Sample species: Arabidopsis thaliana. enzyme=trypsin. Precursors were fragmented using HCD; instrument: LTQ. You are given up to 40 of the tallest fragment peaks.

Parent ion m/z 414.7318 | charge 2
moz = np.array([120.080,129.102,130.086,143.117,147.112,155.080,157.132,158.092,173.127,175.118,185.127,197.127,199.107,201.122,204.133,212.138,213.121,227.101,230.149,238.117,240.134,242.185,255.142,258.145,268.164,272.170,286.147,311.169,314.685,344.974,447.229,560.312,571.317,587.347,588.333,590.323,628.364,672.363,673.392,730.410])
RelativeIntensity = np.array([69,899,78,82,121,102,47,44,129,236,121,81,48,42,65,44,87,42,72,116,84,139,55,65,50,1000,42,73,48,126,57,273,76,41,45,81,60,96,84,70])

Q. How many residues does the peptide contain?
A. Number of residues: 7.

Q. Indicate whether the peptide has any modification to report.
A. Yes, the peptide is modified: carbamidomethylation on the N-terminus.

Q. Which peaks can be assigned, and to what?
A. y1 +R at 175.12; y2 +P at 272.17; y5 +ALD at 571.32; y6 +T at 672.36; b2 +[Carbamidomethyl]-VT at 258.15; y1-NH3 at 158.09; y2-NH3 at 255.14; b2-H2O at 240.13; b3-H2O at 311.17; a1 at 129.10; a2 at 230.15; internal AL-CO at 157.13; internal AL at 185.13

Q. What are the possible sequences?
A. [Carbamidomethyl]-VTALDPR (prob. 90%)

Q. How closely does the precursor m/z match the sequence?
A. Compared with the calculated m/z (414.7323), the error amounts to -1.3 ppm.